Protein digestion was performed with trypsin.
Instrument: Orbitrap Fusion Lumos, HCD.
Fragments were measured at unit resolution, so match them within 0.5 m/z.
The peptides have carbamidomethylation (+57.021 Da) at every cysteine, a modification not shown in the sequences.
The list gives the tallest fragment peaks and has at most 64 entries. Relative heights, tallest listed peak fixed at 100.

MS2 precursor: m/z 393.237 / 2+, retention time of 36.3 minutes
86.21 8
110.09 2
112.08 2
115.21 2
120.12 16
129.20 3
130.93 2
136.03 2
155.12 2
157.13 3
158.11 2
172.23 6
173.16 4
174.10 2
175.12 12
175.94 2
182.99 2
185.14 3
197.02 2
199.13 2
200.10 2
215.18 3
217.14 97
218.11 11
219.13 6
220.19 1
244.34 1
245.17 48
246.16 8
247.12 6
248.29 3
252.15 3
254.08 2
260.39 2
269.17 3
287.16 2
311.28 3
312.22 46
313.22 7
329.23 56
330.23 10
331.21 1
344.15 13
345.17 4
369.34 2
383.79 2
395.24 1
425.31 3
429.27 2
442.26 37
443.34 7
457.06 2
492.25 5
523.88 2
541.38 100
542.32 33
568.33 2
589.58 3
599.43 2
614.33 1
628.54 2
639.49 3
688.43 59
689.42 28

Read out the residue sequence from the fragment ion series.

The precursor at m/z 393.237 with charge 2+ has a neutral mass of 784.459 Da.

y ions in order from the C-terminus, measured from water plus a proton (19.018):
y1 175.12: +156.10 = R
y3 329.23: +154.11 = a gap that could be G + P
y4 442.26: +113.03 = L/I
y5 541.38: +99.12 = V
y6 688.43: +147.05 = F
From: last y ion; to: whole peptide (MH+); difference: 97.04 = P

b ladder as read from the N-terminus, with a proton (1.007) as the base:
b2 245.17: +244.16 = a gap that could be D + E, or F + P, or L/I + M, or M(+15.99) + P
b3 344.15: +98.98 = V

So far the sequence reads PFVL[154.11]R, with masses in place of the unread parts. L = Leu or Ile.

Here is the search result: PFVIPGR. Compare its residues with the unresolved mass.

- PG: calculated 154.074, observed 154.11
Total: 784.460 Da calculated, 784.459 Da from the precursor.

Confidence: confident
What each peak is:
175.12  y1
329.23  y3
442.26  y4
541.38  y5
688.43  y6
245.17  b2
344.15  b3
157.13  y1-H2O
215.18  y2-NH3
311.28  y3-H2O
312.22  y3-NH3
425.31  y4-NH3
217.14  a2
86.21  imm L/I
120.12  imm F
443.34  y4 iso1
542.32  y5 iso1
689.42  y6 iso1